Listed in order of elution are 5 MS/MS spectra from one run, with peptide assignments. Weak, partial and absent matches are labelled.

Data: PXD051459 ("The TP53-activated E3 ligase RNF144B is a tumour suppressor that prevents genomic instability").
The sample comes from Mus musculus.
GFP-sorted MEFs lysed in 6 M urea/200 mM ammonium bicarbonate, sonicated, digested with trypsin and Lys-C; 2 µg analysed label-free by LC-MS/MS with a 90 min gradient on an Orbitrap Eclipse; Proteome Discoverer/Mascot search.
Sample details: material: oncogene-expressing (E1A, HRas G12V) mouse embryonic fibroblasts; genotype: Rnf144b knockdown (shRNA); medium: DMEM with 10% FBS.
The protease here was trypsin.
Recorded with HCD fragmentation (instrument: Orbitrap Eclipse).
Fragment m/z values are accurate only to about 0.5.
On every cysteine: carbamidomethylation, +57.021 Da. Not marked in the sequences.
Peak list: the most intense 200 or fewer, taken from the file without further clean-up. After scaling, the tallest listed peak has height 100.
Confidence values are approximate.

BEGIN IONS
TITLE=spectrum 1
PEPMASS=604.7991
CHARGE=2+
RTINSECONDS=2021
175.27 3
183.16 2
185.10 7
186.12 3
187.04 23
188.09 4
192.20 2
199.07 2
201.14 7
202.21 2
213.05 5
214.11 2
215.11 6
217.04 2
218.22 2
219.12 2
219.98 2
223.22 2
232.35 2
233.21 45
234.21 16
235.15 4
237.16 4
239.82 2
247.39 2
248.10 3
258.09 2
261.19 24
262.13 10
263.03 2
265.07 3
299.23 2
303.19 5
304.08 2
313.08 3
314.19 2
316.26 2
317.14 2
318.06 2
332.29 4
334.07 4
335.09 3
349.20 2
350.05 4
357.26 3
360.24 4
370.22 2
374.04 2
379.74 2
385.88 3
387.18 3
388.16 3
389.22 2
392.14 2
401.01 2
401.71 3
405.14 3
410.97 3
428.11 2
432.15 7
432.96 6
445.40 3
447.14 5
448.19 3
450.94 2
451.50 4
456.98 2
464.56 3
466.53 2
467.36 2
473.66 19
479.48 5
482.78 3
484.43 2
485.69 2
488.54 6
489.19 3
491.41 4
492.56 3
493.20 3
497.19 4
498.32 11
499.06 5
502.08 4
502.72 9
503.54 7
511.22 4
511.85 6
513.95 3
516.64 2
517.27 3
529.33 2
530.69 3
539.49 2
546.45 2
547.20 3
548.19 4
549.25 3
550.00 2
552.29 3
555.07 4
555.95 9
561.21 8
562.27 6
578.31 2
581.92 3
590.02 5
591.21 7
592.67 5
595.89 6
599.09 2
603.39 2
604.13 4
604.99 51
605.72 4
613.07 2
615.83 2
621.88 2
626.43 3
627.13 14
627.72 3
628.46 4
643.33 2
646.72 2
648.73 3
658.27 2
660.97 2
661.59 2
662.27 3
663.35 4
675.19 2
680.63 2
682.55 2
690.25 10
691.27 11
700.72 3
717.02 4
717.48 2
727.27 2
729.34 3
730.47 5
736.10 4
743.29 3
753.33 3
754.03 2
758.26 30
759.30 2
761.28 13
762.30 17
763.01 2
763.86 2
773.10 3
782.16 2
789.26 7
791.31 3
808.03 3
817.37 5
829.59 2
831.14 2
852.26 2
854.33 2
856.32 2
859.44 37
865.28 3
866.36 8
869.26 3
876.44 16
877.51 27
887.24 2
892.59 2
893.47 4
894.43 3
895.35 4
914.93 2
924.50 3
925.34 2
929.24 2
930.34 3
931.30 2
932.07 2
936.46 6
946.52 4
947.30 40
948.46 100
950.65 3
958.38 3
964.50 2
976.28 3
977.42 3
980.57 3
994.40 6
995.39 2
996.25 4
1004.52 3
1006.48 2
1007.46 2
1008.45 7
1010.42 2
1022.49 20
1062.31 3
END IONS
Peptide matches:
1. TPTFNSVEASR | 50%
2. DVTKAM(ox)DEKR | 5%
Fragment matches (best match):
| m/z | ion |
|---|---|
| 262.13 | y2 |
| 762.30 | y7 |
| 1010.42 | y9 |
| 199.07 | b2 |
| 447.14 | b4 |
| 876.44 | b8 |
| 947.30 | b9 |
| 729.34 | b7-H2O |
| 930.34 | b9-NH3 |
| 561.21 | y5 or b5 |

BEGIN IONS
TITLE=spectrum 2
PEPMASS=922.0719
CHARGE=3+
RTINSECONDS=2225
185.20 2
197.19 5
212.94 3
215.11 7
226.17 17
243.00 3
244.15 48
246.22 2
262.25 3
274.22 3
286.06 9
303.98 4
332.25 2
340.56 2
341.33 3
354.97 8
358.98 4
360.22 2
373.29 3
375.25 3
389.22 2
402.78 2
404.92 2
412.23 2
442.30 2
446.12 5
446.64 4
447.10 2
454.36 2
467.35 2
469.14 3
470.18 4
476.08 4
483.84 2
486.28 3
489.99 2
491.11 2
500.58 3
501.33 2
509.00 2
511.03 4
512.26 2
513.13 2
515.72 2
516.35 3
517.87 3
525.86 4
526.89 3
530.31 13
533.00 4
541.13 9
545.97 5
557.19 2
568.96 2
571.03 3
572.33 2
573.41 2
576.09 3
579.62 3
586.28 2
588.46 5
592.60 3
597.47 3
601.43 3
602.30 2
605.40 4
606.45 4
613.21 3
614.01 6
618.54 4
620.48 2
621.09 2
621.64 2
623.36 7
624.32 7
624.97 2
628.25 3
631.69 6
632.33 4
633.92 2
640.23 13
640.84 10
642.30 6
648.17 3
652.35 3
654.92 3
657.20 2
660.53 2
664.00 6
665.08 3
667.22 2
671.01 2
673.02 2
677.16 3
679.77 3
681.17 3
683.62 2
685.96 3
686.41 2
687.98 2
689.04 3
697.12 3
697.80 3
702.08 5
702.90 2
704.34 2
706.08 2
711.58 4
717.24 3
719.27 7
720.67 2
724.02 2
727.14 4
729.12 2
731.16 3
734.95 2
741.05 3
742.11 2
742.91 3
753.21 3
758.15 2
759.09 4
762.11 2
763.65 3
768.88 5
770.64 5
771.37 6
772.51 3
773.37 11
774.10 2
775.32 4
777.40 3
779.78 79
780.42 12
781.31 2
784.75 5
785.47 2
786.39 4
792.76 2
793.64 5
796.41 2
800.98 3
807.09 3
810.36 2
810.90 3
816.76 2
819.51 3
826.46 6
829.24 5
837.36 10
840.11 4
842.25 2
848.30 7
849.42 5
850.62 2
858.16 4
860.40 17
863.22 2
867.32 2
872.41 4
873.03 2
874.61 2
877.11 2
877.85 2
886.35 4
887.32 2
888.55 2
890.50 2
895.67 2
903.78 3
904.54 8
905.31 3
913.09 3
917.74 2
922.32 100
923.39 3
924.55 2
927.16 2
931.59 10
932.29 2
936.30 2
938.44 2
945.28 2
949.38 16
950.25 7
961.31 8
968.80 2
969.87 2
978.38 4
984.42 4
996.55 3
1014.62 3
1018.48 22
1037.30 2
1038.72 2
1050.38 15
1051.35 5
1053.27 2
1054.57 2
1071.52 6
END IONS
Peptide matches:
1. ELENRPQENTCITETTEACEDPK | 99%
Fragment matches:
| m/z | ion |
|---|---|
| 244.15 | y2 |
| 719.27 | y6 |
| 848.30 | y7 |
| 949.38 | y8 |
| 1050.38 | y9 |
| 640.84 | y11++ |
| 642.30 | b5 |
| 226.17 | y2-H2O |
| 624.32 | b5-H2O |
| 215.11 | a2 |
| 950.25 | y8 iso1 |
| 1051.35 | y9 iso1 |

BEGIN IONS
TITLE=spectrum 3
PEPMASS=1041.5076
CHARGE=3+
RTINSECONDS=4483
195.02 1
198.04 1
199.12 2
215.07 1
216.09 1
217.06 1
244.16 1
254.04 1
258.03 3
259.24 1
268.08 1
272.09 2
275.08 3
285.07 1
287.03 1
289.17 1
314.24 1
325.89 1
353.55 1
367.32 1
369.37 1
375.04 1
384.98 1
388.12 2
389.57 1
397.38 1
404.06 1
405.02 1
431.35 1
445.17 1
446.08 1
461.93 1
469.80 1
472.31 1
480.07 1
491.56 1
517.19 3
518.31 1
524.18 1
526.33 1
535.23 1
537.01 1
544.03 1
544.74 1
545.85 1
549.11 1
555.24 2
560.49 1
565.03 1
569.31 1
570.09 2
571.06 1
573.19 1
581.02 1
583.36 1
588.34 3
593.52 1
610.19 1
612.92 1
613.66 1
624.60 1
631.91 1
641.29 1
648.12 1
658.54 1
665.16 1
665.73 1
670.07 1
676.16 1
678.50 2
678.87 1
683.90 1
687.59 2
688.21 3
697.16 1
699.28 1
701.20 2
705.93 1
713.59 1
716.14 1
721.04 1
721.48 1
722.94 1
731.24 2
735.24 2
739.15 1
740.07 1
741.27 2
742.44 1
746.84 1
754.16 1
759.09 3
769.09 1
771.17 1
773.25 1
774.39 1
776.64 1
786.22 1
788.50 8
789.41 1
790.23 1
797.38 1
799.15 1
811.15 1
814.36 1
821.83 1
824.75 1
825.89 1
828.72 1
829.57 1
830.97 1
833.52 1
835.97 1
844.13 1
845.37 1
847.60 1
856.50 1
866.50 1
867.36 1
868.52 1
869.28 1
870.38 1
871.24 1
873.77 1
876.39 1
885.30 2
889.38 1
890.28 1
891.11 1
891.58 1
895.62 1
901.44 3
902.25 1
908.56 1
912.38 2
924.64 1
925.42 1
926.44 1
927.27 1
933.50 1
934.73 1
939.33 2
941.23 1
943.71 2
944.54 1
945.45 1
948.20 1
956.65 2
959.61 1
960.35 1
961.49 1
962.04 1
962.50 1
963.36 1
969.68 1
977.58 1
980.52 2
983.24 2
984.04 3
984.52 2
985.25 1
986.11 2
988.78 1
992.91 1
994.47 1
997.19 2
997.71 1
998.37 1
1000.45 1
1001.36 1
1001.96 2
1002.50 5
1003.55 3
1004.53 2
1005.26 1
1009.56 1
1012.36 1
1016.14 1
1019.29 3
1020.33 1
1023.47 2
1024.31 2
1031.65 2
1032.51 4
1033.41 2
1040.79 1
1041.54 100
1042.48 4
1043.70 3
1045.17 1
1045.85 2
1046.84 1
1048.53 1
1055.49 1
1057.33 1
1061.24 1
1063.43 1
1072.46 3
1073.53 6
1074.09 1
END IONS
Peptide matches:
1. LPSSSTWGQQSNTATCQSQATLSLAEIQK | 90%
Fragment matches:
| m/z | ion |
|---|---|
| 275.08 | y2 |
| 388.12 | y3 |
| 517.19 | y4 |
| 588.34 | y5 |
| 788.50 | y7 |
| 901.44 | y8 |
| 1002.50 | y9 |
| 1073.53 | y10 |
| 573.19 | b6 |
| 1072.46 | b10 |
| 518.31 | y4 iso1 |
| 789.41 | y7 iso1 |
| 902.25 | y8 iso1 |
| 1003.55 | y9 iso1 |

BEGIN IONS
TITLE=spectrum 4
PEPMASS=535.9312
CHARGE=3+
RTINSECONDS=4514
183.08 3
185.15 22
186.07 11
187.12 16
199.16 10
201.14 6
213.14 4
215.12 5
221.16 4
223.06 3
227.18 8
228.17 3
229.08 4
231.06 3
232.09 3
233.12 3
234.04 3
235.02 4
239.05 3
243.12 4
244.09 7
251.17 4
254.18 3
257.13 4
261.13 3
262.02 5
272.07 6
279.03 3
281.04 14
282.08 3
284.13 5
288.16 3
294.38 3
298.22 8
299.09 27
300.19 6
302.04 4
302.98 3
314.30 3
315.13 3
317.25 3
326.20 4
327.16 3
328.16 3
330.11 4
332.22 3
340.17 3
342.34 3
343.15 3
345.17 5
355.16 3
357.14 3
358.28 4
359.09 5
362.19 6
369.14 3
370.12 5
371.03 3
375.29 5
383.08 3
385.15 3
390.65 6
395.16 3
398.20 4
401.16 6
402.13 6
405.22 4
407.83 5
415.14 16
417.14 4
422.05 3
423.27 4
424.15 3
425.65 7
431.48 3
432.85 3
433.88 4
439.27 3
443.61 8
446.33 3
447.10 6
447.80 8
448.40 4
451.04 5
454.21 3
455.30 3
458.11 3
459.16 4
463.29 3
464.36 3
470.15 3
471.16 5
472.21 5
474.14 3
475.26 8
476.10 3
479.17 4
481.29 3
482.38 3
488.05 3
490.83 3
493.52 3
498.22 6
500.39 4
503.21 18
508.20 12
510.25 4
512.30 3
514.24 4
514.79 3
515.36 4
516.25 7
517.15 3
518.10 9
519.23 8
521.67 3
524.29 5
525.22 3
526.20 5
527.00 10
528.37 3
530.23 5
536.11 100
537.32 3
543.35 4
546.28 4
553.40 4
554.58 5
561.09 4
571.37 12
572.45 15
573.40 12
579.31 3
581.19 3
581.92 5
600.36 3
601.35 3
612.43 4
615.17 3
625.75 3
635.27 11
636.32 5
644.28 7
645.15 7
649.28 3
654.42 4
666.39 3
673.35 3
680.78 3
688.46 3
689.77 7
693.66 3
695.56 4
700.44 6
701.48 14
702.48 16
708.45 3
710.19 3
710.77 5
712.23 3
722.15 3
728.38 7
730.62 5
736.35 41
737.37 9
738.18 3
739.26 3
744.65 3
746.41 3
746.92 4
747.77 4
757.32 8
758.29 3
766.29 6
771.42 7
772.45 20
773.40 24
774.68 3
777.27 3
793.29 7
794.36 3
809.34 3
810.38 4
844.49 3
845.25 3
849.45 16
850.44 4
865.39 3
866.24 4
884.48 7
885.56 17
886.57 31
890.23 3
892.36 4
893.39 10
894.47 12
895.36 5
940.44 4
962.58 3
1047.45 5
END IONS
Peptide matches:
1. GEDVDQLITCIQSK | 99%
Fragment matches:
| m/z | ion |
|---|---|
| 362.19 | y3 |
| 475.26 | y4 |
| 635.27 | y5 |
| 736.35 | y6 |
| 849.45 | y7 |
| 962.58 | y8 |
| 187.12 | b2 |
| 302.04 | b3 |
| 401.16 | b4 |
| 516.25 | b5 |
| 644.28 | b6 |
| 757.32 | b7 |
| 730.62 | b13++ |
| 636.32 | y5 iso1 |
| 737.37 | y6 iso1 |
| 758.29 | b7 iso1 |
| 850.44 | y7 iso1 |

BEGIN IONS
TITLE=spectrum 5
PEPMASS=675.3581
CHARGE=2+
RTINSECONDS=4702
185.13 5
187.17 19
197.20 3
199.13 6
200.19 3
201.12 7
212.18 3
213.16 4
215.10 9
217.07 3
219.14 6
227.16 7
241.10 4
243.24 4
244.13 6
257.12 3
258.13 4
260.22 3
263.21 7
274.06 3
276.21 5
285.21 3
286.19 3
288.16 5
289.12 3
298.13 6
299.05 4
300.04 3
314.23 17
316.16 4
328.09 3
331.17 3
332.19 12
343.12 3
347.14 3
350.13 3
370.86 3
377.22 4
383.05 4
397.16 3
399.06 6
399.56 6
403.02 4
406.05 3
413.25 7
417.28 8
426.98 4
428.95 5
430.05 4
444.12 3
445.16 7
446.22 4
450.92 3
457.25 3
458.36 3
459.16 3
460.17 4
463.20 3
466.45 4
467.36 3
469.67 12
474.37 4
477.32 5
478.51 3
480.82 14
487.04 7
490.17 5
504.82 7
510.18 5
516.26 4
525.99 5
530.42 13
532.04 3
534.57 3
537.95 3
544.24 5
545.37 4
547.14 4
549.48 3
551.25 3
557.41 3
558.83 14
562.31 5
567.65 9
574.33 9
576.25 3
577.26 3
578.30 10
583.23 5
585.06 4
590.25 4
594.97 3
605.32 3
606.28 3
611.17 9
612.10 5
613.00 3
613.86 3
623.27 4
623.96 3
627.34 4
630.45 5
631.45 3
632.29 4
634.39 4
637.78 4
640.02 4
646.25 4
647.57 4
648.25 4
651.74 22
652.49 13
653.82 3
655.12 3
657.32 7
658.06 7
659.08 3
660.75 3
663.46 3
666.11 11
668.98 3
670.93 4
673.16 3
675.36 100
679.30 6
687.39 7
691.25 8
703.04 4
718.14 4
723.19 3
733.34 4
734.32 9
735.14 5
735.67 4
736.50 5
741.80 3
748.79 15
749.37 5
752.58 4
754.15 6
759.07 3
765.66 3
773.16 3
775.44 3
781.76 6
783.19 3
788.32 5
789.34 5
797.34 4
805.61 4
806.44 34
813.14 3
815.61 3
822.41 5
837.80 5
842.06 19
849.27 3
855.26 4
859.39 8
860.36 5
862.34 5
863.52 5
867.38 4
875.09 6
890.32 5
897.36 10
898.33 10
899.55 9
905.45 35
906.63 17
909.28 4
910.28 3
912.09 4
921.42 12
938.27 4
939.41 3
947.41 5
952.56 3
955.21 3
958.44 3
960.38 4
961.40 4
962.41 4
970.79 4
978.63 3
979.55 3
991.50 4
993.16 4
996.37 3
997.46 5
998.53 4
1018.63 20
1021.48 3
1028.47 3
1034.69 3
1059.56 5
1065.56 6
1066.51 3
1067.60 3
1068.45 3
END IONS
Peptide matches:
1. MSLLVDLTNTSR | 99%
Fragment matches:
| m/z | ion |
|---|---|
| 477.32 | y4 |
| 578.30 | y5 |
| 806.44 | y7 |
| 905.45 | y8 |
| 1018.63 | y9 |
| 219.14 | b2 |
| 332.19 | b3 |
| 544.24 | b5 |
| 201.12 | b2-H2O |
| 314.23 | b3-H2O |
| 417.28 | a4 |
| 666.11 | precursor-H2O++ |
| 906.63 | y8 iso1 |